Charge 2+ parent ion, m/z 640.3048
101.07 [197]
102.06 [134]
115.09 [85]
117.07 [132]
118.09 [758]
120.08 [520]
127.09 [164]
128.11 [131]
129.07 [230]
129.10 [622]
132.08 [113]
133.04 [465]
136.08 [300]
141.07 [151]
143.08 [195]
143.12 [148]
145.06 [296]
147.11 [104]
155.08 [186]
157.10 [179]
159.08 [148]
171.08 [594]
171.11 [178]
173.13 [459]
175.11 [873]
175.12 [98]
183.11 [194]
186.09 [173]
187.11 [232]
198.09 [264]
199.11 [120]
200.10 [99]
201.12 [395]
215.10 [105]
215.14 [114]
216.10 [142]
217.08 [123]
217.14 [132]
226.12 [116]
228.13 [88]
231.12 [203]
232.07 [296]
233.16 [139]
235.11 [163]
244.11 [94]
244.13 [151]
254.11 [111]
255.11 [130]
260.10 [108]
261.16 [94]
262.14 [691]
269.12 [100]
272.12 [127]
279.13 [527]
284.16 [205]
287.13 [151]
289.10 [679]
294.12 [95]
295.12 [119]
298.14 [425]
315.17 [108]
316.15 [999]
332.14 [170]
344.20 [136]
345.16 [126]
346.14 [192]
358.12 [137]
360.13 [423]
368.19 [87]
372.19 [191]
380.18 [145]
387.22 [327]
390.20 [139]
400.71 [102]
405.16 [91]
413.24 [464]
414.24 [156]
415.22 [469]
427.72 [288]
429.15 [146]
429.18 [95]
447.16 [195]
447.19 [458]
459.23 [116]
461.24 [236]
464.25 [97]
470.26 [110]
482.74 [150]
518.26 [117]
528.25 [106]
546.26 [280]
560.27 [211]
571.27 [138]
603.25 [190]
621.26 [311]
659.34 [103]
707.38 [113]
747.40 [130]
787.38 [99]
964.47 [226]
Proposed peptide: VTDVMIC[Carbamidomethyl]AGASGV [99%]
Mods: carbamidomethylation on C7 | Molecular formula: C52H90N14O19S2 | Mass error: +0.2 ppm | Matched intensity: 49% | Cleavages seen: 10 of 12 | From protein: Chymotrypsinogen B (P00767) | Residues: 176-188 | Organism: Bos taurus | Cleavage: one end was not made by the enzyme | Stretches of unproven order: V1-T2, G9-A10
Peak labels: y1 = 118.09; imm. C(cam) = 133.04; y2-18 = 157.10; a2 = 173.13; y2 = 175.11; b2-18 = 183.11; internal GAS-18 = 198.09; internal AGA = 200.10; b2 = 201.12; internal GAS = 216.10; y3-18 = 244.13; y3 = 262.14; internal AGAS = 287.13; internal C[Carbamidomethyl]AG = 289.10; b3-18 = 298.14; y4-18 = 315.17; b3 = 316.15; internal VMI = 344.20; internal IC[Carbamidomethyl]A = 345.16; internal DVM = 346.14; internal C[Carbamidomethyl]AGA = 360.13; y5-18 = 372.19; a4 = 387.22; y5 = 390.20; internal MIC[Carbamidomethyl] = 405.16; b4 = 415.22; internal TDVM = 447.19; internal DVMI = 459.23; y6 = 461.24; a5 = 518.26; b5-18 = 528.25; b5 = 546.26; y7-18 = 603.25; y7 = 621.26; b6 = 659.34

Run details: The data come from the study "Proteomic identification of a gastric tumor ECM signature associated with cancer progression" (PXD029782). In terms of species, the sample is from Homo sapiens. Sample conditions: material: normal distant gastric mucosa ECM (decellularized); clinical group: gastric adenocarcinoma patient. Protein digestion was performed with trypsin. MS2 spectra: HCD, acquired on Q Exactive.